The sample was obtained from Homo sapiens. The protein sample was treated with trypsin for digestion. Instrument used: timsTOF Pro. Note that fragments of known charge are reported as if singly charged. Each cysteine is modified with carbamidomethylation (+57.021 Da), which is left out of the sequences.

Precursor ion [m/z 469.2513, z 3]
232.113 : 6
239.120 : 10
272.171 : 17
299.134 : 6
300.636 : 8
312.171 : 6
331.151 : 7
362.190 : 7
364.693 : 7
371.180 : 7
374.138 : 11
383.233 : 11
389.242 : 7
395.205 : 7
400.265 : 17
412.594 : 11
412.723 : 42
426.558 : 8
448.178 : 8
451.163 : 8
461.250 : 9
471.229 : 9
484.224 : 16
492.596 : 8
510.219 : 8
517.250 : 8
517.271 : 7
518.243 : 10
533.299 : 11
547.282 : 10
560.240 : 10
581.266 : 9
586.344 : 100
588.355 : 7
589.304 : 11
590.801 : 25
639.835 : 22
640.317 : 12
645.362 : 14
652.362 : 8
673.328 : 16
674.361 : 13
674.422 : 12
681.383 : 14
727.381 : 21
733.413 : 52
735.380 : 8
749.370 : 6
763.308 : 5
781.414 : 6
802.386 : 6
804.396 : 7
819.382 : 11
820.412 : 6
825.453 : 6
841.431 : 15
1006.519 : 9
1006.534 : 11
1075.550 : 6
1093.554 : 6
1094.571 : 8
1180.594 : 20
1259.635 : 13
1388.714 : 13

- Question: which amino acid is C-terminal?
  Arginine (R)

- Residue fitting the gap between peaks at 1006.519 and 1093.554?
  Measured gap 87.035 versus residue mass 87.032: a match to serine (S).

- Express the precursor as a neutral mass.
  By the relation M = (m/z − 1.00728) × 3, M is 1404.732 Da.

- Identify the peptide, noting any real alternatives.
  KPSSSWFWKPR
ID confidence: 99%

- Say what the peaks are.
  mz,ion
272.171,y2+
400.265,y3+
448.178,internal SSSW
547.282,y8++
586.344,y4+
590.801,y9++
673.328,b6+
733.413,y5+
802.386,b7-H2O+
1006.519,y7+
1075.550,y8-H2O+
1093.554,y8+
1180.594,y9+
1259.635,y10-H2O+

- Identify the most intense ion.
  You are looking at y4+ at m/z 586.344, which corresponds to the last 4 residues (WKPR), charge 1+.

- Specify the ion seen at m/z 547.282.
  The peak at m/z 547.282 is y8++: the last 8 residues (SSWFWKPR), charge 2+.